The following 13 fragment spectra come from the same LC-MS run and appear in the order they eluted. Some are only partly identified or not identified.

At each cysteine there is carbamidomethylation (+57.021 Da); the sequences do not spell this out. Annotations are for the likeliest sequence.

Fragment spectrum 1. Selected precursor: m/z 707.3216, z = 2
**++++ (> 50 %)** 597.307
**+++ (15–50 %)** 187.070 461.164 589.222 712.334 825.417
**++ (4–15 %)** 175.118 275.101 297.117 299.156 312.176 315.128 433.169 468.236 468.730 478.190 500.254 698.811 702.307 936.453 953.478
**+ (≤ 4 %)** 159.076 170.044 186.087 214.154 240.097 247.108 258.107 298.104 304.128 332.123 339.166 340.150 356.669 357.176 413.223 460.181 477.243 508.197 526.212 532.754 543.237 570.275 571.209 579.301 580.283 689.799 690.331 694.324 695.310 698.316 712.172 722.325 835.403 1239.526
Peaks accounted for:
* 175.118 = y(1)+
* 312.176 = y(2)+
* 413.223 = y(3)+
* 500.254 = y(4)+
* 597.307 = y(5)+
* 712.334 = y(6)+
* 356.669 = y(6)++
* 825.417 = y(7)+
* 953.478 = y(8)+
* 477.243 = y(8)++
* 570.275 = y(10)++
* 275.101 = b(2)+
* 332.123 = b(3)+
* 461.164 = b(4)+
* 589.222 = b(5)+
* 702.307 = b(6)+
* 1239.526 = b(11)+
* 579.301 = y(5)-H2O+
* 580.283 = y(5)-NH3+
* 694.324 = y(6)-H2O+
* 695.310 = y(6)-NH3+
* 936.453 = y(8)-NH3+
* 468.236 = y(8)-H2O++
* 468.730 = y(8)-NH3++
* 532.754 = y(9)-H2O++
* 571.209 = b(5)-H2O+
* 247.108 = a(2)+
* 304.128 = a(3)+
* 433.169 = a(4)+
* 698.316 = precursor-H2O++
* 698.811 = precursor-NH3++
* 159.076 = GE-CO internal
* 187.070 = GE internal
* 240.097 = EQ-H2O internal
* 258.107 = EQ internal
* 297.117 = GEQ-H2O internal
* 315.128 = GEQ internal
* 357.176 = QID internal
* 478.190 = YGEQ internal
Possible peptides:
#1 (pyro)-EYGEQIDPSTHR (confidence 75%)

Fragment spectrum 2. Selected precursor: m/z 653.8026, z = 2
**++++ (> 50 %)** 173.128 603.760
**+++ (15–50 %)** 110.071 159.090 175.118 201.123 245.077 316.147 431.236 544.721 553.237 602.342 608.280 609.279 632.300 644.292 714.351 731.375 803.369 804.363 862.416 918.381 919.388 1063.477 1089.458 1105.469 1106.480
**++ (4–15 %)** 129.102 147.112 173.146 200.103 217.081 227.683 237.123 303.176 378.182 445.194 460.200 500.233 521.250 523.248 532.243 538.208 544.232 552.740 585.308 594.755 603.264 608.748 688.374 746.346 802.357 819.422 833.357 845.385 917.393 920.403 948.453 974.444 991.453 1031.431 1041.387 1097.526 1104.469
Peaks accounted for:
* 175.118 = y(1)+
* 303.176 = y(2)+
* 431.236 = y(3)+
* 602.342 = y(4)+
* 731.375 = y(5)+
* 862.416 = y(6)+
* 991.453 = y(7)+
* 1106.480 = y(8)+
* 201.123 = b(2)+
* 316.147 = b(3)+
* 445.194 = b(4)+
* 585.308 = y(4)-NH3+
* 714.351 = y(5)-NH3+
* 845.385 = y(6)-NH3+
* 974.444 = y(7)-NH3+
* 1089.458 = y(8)-NH3+
* 173.128 = a(2)+
Possible peptides:
#1 SLDEMEK(carb)QQR (confidence 90%)
Theoretical neutral mass: 1305.5983 Da

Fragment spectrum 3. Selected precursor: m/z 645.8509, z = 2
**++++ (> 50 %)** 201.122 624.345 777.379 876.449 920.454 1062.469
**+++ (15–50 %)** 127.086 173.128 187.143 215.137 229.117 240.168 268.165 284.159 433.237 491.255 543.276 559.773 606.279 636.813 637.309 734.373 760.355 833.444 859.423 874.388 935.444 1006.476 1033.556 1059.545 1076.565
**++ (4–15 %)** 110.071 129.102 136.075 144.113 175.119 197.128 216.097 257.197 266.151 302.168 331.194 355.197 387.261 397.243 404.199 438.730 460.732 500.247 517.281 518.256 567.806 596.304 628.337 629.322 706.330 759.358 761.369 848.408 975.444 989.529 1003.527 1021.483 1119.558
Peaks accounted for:
* 175.119 = y(1)+
* 491.255 = y(5)+
* 606.279 = y(6)+
* 777.379 = y(7)+
* 876.449 = y(8)+
* 438.730 = y(8)++
* 989.529 = y(9)+
* 1076.565 = y(10)+
* 215.137 = b(2)+
* 302.168 = b(3)+
* 760.355 = y(7)-NH3+
* 859.423 = y(8)-NH3+
* 1059.545 = y(10)-NH3+
* 197.128 = b(2)-H2O+
* 284.159 = b(3)-H2O+
* 397.243 = b(4)-H2O+
* 187.143 = a(2)+
Possible peptides:
#1 ITSIVK(carb)DSSAAR (confidence 90%)
Theoretical neutral mass: 1289.6939 Da

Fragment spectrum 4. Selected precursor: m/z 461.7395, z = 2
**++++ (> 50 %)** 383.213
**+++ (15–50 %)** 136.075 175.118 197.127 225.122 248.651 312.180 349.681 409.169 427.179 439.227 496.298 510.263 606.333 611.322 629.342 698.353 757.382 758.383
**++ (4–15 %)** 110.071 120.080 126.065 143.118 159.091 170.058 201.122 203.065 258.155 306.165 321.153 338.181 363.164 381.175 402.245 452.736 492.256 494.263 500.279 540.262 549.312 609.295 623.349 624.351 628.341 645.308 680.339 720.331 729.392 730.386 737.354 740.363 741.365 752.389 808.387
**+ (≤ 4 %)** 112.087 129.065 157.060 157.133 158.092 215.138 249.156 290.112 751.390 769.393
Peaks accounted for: no ion series assigned
Possible peptides: unknown

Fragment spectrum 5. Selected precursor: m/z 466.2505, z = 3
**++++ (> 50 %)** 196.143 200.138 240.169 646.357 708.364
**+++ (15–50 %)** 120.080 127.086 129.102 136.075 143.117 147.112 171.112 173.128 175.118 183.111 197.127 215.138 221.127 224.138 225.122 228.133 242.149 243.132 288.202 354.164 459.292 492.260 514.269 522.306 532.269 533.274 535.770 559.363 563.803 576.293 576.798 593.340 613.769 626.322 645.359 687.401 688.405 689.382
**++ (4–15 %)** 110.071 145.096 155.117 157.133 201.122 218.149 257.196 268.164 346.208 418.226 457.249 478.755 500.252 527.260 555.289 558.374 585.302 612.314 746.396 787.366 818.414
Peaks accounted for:
* 147.112 = y(1)+
* 418.226 = y(4)+
* 555.289 = y(5)+
* 626.322 = y(6)+
* 500.252 = y(9)++
* 535.770 = y(10)++
* 585.302 = y(11)++
* 228.133 = b(2)+
* 129.102 = y(1)-H2O+
* 527.260 = y(10)-NH3++
* 576.293 = y(11)-H2O++
* 576.798 = y(11)-NH3++
* 200.138 = a(2)+
* 110.071 = immonium H
Possible peptides:
#1 NIVAAMK(carb)AHGVDK (confidence 70%)

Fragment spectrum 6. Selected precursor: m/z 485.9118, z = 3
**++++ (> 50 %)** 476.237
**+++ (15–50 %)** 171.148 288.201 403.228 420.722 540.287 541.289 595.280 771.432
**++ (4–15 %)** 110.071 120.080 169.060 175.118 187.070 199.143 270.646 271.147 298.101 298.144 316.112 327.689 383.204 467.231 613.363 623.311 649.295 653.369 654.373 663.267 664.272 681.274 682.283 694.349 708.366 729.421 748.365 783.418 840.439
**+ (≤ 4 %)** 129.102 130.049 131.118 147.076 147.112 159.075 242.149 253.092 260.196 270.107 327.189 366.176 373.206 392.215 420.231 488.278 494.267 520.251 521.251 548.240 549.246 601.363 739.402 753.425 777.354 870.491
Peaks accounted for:
* 147.112 = y(1)+
* 260.196 = y(2)+
* 649.295 = y(5)+
* 748.365 = y(6)+
* 595.280 = b(5)+
* 298.144 = b(5)++
* 708.366 = b(6)+
* 129.102 = y(1)-H2O+
* 366.176 = y(6)-NH3++
Possible peptides:
#1 PRPEDIVNCDLK (confidence 75%)

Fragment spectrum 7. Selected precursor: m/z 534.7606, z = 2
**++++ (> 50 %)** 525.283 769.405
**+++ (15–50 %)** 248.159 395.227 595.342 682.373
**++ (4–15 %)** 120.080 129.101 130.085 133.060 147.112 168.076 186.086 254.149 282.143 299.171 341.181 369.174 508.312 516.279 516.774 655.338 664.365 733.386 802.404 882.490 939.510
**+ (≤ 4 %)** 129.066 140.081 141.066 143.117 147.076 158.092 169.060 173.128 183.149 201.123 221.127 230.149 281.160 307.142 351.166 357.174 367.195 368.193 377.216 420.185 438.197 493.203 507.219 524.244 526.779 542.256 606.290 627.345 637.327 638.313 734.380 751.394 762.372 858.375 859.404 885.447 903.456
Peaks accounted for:
* 147.112 = y(1)+
* 307.142 = y(2)+
* 493.203 = y(4)+
* 606.290 = y(5)+
* 858.375 = y(7)+
* 762.372 = b(7)+
* 129.101 = y(1)-H2O+
* 130.085 = y(1)-NH3+
* 183.149 = a(2)+
* 734.380 = a(7)+
Possible peptides:
#1 PLDHLGECK (confidence 75%)

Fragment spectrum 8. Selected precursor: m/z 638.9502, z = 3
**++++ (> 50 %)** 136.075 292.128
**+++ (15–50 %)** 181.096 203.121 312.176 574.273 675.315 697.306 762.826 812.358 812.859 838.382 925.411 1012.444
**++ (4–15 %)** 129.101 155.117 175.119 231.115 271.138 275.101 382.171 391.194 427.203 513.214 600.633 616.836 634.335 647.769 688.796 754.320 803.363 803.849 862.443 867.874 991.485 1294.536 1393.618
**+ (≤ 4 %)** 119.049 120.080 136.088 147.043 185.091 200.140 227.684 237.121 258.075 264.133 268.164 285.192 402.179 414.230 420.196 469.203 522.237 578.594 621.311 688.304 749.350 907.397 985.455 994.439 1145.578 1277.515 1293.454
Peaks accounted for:
* 175.119 = y(1)+
* 312.176 = y(2)+
* 427.203 = y(3)+
* 574.273 = y(4)+
* 675.315 = y(5)+
* 838.382 = y(6)+
* 925.411 = y(7)+
* 1012.444 = y(8)+
* 1294.536 = y(11)+
* 647.769 = y(11)++
* 1393.618 = y(12)+
* 697.306 = y(12)++
* 762.826 = y(13)++
* 812.358 = y(14)++
* 292.128 = b(2)+
* 391.194 = b(3)+
* 522.237 = b(4)+
* 621.311 = b(5)+
* 907.397 = y(7)-H2O+
* 994.439 = y(8)-H2O+
* 1277.515 = y(11)-NH3+
* 688.304 = y(12)-H2O++
* 688.796 = y(12)-NH3++
* 754.320 = y(13)-NH3++
* 803.363 = y(14)-H2O++
* 803.849 = y(14)-NH3++
* 867.874 = y(15)-NH3++
* 275.101 = b(2)-NH3+
* 264.133 = a(2)+
* 203.121 = VM-CO internal
* 231.115 = VM internal
* 382.171 = VN(-nh3)GQ internal
* 120.080 = immonium F
* 136.075 = immonium Y
* 812.859 = y(14)++ 13C
Possible peptides:
#1 YQVMVN(-nh3)GQSSYTFDHR (confidence 45%)
#2 YQVMVNGQ(-nh3)SSYTFDHR (confidence 30%)
Same sequence; the site is what is uncertain.

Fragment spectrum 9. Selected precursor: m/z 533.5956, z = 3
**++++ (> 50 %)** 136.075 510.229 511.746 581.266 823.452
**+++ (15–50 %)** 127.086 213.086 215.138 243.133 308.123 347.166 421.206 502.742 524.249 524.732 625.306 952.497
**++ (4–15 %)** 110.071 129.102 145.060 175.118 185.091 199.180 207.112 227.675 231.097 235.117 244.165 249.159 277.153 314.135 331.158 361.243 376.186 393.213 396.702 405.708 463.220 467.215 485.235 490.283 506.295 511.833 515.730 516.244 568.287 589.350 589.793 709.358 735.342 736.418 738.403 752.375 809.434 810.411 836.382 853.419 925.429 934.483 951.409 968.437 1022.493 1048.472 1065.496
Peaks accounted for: no ion series assigned
Possible peptides: no reliable match

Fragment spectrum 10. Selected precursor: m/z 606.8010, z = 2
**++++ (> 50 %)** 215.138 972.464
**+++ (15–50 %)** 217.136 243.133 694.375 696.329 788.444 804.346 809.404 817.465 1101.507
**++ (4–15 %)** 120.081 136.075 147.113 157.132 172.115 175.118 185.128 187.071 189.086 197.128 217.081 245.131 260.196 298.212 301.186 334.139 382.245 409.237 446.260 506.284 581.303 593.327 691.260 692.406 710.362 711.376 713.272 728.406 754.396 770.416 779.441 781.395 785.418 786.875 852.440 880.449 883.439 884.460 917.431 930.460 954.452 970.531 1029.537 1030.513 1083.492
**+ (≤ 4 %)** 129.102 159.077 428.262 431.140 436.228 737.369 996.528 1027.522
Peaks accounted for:
* 175.118 = y(1)+
* 436.228 = y(3)+
* 754.396 = y(5)+
* 883.439 = y(6)+
* 996.528 = y(7)+
* 217.081 = b(2)+
* 737.369 = y(5)-NH3+
* 189.086 = a(2)+
* 120.081 = immonium F
Possible peptides:
#1 SELEFK(carb)FNR (confidence 40%)

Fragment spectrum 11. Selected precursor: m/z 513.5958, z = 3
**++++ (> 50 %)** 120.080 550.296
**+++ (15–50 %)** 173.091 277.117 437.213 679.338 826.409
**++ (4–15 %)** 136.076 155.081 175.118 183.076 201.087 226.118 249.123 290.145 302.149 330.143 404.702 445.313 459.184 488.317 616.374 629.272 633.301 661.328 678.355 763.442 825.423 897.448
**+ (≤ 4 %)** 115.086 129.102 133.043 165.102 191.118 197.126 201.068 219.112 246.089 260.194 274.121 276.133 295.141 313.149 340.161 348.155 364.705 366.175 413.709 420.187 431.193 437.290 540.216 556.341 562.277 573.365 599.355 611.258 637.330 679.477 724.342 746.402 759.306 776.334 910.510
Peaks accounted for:
* 260.194 = y(2)+
* 488.317 = y(4)+
* 616.374 = y(5)+
* 763.442 = y(6)+
* 910.510 = y(7)+
* 246.089 = b(2)+
* 629.272 = b(6)+
* 776.334 = b(7)+
* 129.102 = y(1)-H2O+
* 540.216 = b(5)-H2O+
* 611.258 = b(6)-H2O+
* 759.306 = b(7)-NH3+
* 313.149 = PQS internal
* 340.161 = NPQ internal
* 120.080 = immonium F
Possible peptides:
#1 MNPQSAFFQGK(carb)LK (confidence 65%)
#2 MNPQSAFFQGKLK(carb) (confidence 5%)
Same sequence; the site is what is uncertain.

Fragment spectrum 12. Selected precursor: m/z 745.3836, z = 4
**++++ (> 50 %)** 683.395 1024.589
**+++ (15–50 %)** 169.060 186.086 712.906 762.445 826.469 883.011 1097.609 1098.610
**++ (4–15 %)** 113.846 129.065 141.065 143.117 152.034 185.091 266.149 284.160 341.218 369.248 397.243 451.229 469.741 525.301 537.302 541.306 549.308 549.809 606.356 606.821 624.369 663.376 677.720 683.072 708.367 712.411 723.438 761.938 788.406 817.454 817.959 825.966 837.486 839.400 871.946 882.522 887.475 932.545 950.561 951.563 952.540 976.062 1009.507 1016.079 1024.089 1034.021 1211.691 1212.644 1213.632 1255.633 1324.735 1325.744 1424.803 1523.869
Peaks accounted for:
* 541.306 = y(5)+
* 712.411 = y(6)+
* 1255.633 = y(11)+
* 871.946 = y(15)++
* 708.367 = b(6)+
* 839.400 = b(7)+
* 469.741 = b(8)++
* 1009.507 = b(9)+
Possible peptides:
#1 HNLITEMVALNPDFKPPADYK(carb)PPATR (confidence 25%)
#2 HNLITEMVALNPDFK(carb)PPADYKPPATR (confidence 10%)
Same sequence; the site is what is uncertain.

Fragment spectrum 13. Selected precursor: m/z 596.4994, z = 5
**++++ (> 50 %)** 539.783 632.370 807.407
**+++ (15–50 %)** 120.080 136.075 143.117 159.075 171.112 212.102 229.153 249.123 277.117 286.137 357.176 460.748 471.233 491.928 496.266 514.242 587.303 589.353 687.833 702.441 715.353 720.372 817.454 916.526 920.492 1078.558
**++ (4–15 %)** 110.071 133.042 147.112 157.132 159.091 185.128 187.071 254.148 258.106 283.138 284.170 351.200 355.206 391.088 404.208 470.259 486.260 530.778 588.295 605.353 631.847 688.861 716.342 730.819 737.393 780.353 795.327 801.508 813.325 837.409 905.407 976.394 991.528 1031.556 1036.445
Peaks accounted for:
* 147.112 = y(1)+
* 284.170 = y(2)+
* 355.206 = y(3)+
* 605.353 = y(5)+
* 720.372 = y(6)+
* 807.407 = y(7)+
* 404.208 = y(7)++
* 920.492 = y(8)+
* 460.748 = y(8)++
* 991.528 = y(9)+
* 496.266 = y(9)++
* 1078.558 = y(10)+
* 539.783 = y(10)++
* 631.847 = y(12)++
* 688.861 = y(13)++
* 737.393 = y(14)++
* 491.928 = y(14)+++
* 171.112 = b(2)+
* 286.137 = b(3)+
* 357.176 = b(4)+
* 470.259 = b(5)+
* 687.833 = b(14)++
* 530.778 = y(10)-H2O++
* 143.117 = a(2)+
* 157.132 = AL-CO internal
* 159.075 = SA internal
* 185.128 = AL internal
* 187.071 = AD internal
* 212.102 = PN internal
* 258.106 = ADA internal
* 283.138 = PNA internal
* 110.071 = immonium H
Possible peptides:
#1 VADALT(-h2o)NAVAHVDDMPNALSALSDLHAHK (confidence 30%)
#2 VADALTNAVAHVD(-h2o)DMPNALSALSDLHAHK (confidence 25%)
#3 VADALTNAVAHVDD(-h2o)MPNALSALSDLHAHK (confidence 25%)
Same sequence; the site is what is uncertain.

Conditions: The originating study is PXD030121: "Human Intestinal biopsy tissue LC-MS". Species of origin: Homo sapiens. Recorded for this sample: material: colon biopsy tissue; clinical group: severe ulcerative colitis; treatment: none (no infliximab history). Protease: trypsin. How were the spectra acquired? On Orbitrap Exploris 480, using HCD.